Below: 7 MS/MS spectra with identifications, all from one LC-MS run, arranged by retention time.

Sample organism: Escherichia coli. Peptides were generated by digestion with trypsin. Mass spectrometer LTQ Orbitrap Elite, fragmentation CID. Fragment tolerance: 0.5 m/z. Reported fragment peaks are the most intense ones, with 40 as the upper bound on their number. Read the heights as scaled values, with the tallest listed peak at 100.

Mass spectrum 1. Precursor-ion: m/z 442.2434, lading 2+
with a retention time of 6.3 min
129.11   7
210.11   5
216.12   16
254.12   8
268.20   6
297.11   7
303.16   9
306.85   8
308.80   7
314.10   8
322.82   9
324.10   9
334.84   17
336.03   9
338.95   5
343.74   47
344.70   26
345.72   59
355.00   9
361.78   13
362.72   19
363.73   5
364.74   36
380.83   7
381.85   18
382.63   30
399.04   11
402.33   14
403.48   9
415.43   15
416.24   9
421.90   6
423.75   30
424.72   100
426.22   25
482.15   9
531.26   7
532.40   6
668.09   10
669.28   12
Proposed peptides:
* SQHEVRK | 0.90
Peak identities:
129.11   7 y(1)-H2O
210.11   5 unknown
216.12   16 b(2)
254.12   8 unknown
268.20   6 unknown
297.11   7 unknown
303.16   9 y(2)
306.85   8 unknown
308.80   7 unknown
314.10   8 unknown
322.82   9 unknown
324.10   9 unknown
334.84   17 y(5)²⁺
336.03   9 unknown
338.95   5 unknown
343.74   47 unknown
344.70   26 unknown
345.72   59 unknown
355.00   9 unknown
361.78   13 unknown
362.72   19 unknown
363.73   5 unknown
364.74   36 unknown
380.83   7 unknown
381.85   18 unknown
382.63   30 unknown
399.04   11 y(6)²⁺
402.33   14 y(3)
403.48   9 unknown
415.43   15 unknown
416.24   9 unknown
421.90   6 unknown
423.75   30 unknown
424.72   100 unknown
426.22   25 unknown
482.15   9 b(4)
531.26   7 y(4)
532.40   6 unknown
668.09   10 unknown
669.28   12 unknown

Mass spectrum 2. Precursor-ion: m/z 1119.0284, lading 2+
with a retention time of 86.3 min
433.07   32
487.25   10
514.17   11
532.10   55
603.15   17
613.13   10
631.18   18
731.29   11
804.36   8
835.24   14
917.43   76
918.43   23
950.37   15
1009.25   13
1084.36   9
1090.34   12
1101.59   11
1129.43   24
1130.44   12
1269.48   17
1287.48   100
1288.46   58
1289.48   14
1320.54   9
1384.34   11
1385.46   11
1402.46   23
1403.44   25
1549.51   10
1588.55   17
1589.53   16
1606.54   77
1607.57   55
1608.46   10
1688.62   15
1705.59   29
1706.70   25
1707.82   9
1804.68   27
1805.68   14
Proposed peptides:
* SDVMVVGFDGTPDGEKAVNDGK | 0.99
Peak identities:
433.07   32 y(4) or b(4)
487.25   10 unknown
514.17   11 b(5)-H2O or y(5)-H2O
532.10   55 y(5) or b(5)
603.15   17 y(6)
613.13   10 b(6)-H2O
631.18   18 b(6)
731.29   11 y(7)
804.36   8 unknown
835.24   14 b(8)
917.43   76 y(9)
918.43   23 y(9) iso1
950.37   15 b(9)
1009.25   13 unknown
1084.36   9 unknown
1090.34   12 b(11)-H2O
1101.59   11 unknown
1129.43   24 y(11)
1130.44   12 y(11) iso1
1269.48   17 y(13)-H2O
1287.48   100 y(13)
1288.46   58 y(13) iso1
1289.48   14 unknown
1320.54   9 b(13)
1384.34   11 unknown
1385.46   11 y(14)-NH3
1402.46   23 y(14)
1403.44   25 y(14) iso1
1549.51   10 y(15)
1588.55   17 y(16)-H2O
1589.53   16 unknown
1606.54   77 y(16)
1607.57   55 y(16) iso1
1608.46   10 unknown
1688.62   15 b(17)-NH3 or y(17)-NH3
1705.59   29 b(17) or y(17)
1706.70   25 unknown
1707.82   9 unknown
1804.68   27 y(18) or b(18)
1805.68   14 unknown

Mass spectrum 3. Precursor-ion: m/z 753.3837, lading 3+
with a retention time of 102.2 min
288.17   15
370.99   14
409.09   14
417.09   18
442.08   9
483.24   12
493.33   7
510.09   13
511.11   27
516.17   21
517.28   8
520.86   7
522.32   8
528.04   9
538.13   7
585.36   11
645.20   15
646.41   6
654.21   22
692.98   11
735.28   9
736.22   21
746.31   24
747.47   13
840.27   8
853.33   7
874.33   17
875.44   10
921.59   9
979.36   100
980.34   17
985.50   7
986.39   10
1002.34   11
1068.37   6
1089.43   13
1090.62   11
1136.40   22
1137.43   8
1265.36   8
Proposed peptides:
* AGREPSLEDLTSQQTEVELR | 0.99
Peak identities:
288.17   15 y(2)
370.99   14 unknown
409.09   14 unknown
417.09   18 y(3)
442.08   9 unknown
483.24   12 unknown
493.33   7 unknown
510.09   13 unknown
511.11   27 b(5)
516.17   21 y(4)
517.28   8 y(4) iso1
520.86   7 unknown
522.32   8 unknown
528.04   9 unknown
538.13   7 unknown
585.36   11 b(11)²⁺
645.20   15 y(5)
646.41   6 unknown
654.21   22 unknown
692.98   11 b(13)²⁺
735.28   9 unknown
736.22   21 unknown
746.31   24 y(6)
747.47   13 y(6) iso1
840.27   8 b(8)
853.33   7 unknown
874.33   17 y(7)
875.44   10 y(7) iso1
921.59   9 b(17)²⁺
979.36   100 y(17)-NH3²⁺
980.34   17 unknown
985.50   7 y(8)-NH3
986.39   10 b(18)²⁺
1002.34   11 y(8)
1068.37   6 b(10)
1089.43   13 y(9)
1090.62   11 y(9) iso1
1136.40   22 unknown
1137.43   8 unknown
1265.36   8 unknown

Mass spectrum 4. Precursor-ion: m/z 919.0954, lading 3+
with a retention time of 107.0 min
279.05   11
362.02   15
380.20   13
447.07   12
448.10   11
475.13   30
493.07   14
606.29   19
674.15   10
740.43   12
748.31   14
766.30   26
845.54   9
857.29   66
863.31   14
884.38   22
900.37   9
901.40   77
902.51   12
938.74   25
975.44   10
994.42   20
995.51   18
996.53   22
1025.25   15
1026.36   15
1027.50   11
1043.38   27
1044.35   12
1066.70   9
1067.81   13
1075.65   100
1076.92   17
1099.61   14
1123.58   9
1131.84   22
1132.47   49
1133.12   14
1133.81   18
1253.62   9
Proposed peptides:
* YDTIIC[+57.0215]NYPNGDMVGHTGVMEAAVK | 0.90
Peak identities:
279.05   11 b(2)
362.02   15 b(3)-H2O
380.20   13 b(3)
447.07   12 unknown
448.10   11 unknown
475.13   30 b(4)-H2O
493.07   14 b(4)
606.29   19 b(5)
674.15   10 unknown
740.43   12 unknown
748.31   14 b(6)-H2O
766.30   26 b(6)
845.54   9 unknown
857.29   66 b(15)²⁺ or y(17)²⁺
863.31   14 b(7)-NH3
884.38   22 unknown
900.37   9 unknown
901.40   77 unknown
902.51   12 unknown
938.74   25 y(18)²⁺
975.44   10 unknown
994.42   20 unknown
995.51   18 unknown
996.53   22 unknown
1025.25   15 unknown
1026.36   15 unknown
1027.50   11 unknown
1043.38   27 b(8)
1044.35   12 b(8) iso1
1066.70   9 unknown
1067.81   13 unknown
1075.65   100 y(20)²⁺
1076.92   17 unknown
1099.61   14 y(11)
1123.58   9 unknown
1131.84   22 unknown
1132.47   49 y(21)²⁺
1133.12   14 unknown
1133.81   18 unknown
1253.62   9 unknown

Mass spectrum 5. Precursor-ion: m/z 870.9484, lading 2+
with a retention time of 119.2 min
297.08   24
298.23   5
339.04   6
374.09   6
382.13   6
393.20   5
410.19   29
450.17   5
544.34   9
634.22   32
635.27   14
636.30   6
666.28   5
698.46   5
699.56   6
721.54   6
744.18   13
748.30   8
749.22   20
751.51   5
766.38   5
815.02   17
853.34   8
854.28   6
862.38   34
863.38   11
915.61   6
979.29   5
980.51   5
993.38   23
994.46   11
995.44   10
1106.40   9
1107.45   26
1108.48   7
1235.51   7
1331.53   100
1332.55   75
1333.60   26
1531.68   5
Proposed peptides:
* IPAQPQLMLDMEQAR | 0.99
Peak identities:
297.08   24 unknown
298.23   5 unknown
339.04   6 unknown
374.09   6 y(3)
382.13   6 a(4)
393.20   5 b(4)-NH3
410.19   29 b(4)
450.17   5 unknown
544.34   9 unknown
634.22   32 y(5)
635.27   14 b(6)
636.30   6 b(6) iso1
666.28   5 y(11)²⁺
698.46   5 unknown
699.56   6 unknown
721.54   6 unknown
744.18   13 unknown
748.30   8 b(7)
749.22   20 y(6)
751.51   5 unknown
766.38   5 unknown
815.02   17 unknown
853.34   8 unknown
854.28   6 unknown
862.38   34 unknown
863.38   11 unknown
915.61   6 unknown
979.29   5 unknown
980.51   5 unknown
993.38   23 y(8)
994.46   11 y(8) iso1
995.44   10 unknown
1106.40   9 y(9)
1107.45   26 b(10)
1108.48   7 b(10) iso1
1235.51   7 unknown
1331.53   100 y(11)
1332.55   75 y(11) iso1
1333.60   26 unknown
1531.68   5 unknown

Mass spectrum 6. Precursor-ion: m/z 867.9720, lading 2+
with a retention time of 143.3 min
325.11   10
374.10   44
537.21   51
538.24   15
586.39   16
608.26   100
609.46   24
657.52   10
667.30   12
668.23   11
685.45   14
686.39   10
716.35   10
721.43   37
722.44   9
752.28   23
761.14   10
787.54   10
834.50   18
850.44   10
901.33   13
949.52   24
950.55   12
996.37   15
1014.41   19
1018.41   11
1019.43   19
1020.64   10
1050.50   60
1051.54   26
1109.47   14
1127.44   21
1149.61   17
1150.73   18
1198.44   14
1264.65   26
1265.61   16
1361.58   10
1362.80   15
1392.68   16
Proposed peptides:
* LTQQDVTDLIAYLNK | 0.99
Peak identities:
325.11   10 b(3)-H2O
374.10   44 y(3)
537.21   51 y(4)
538.24   15 y(4) iso1
586.39   16 unknown
608.26   100 y(5)
609.46   24 y(5) iso1
657.52   10 unknown
667.30   12 b(6)-H2O
668.23   11 unknown
685.45   14 unknown
686.39   10 unknown
716.35   10 unknown
721.43   37 y(6)
722.44   9 y(6) iso1
752.28   23 unknown
761.14   10 y(13)²⁺
787.54   10 unknown
834.50   18 y(7)
850.44   10 unknown
901.33   13 b(8)
949.52   24 y(8)
950.55   12 y(8) iso1
996.37   15 b(9)-H2O
1014.41   19 b(9)
1018.41   11 unknown
1019.43   19 unknown
1020.64   10 unknown
1050.50   60 y(9)
1051.54   26 y(9) iso1
1109.47   14 b(10)-H2O
1127.44   21 b(10)
1149.61   17 y(10)
1150.73   18 unknown
1198.44   14 b(11)
1264.65   26 y(11)
1265.61   16 y(11) iso1
1361.58   10 b(12)
1362.80   15 unknown
1392.68   16 y(12)

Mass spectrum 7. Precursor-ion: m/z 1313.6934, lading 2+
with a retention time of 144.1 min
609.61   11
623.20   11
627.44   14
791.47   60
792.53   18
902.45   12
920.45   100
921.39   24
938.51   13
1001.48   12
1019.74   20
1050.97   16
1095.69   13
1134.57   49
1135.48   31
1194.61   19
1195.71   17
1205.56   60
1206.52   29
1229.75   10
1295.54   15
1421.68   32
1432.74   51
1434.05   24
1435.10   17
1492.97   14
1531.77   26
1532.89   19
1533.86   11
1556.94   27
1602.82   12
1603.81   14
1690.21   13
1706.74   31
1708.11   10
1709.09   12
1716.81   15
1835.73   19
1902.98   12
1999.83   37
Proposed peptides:
* DLLAITPGENAVNIADVEPASELFK | 0.99
Peak identities:
609.61   11 unknown
623.20   11 y(5)
627.44   14 b(6)
791.47   60 y(7)
792.53   18 y(7) iso1
902.45   12 y(8)-H2O
920.45   100 y(8)
921.39   24 y(8) iso1
938.51   13 unknown
1001.48   12 y(9)-H2O
1019.74   20 unknown
1050.97   16 y(20)²⁺
1095.69   13 b(11)
1134.57   49 y(10)
1135.48   31 y(10) iso1
1194.61   19 b(12)
1195.71   17 b(12) iso1
1205.56   60 y(11)
1206.52   29 y(11) iso1
1229.75   10 unknown
1295.54   15 unknown
1421.68   32 b(14)
1432.74   51 y(13)
1434.05   24 unknown
1435.10   17 unknown
1492.97   14 unknown
1531.77   26 y(14)
1532.89   19 y(14) iso1
1533.86   11 unknown
1556.94   27 unknown
1602.82   12 y(15)
1603.81   14 y(15) iso1
1690.21   13 unknown
1706.74   31 b(17)
1708.11   10 unknown
1709.09   12 unknown
1716.81   15 y(16)
1835.73   19 unknown
1902.98   12 y(18)
1999.83   37 y(19)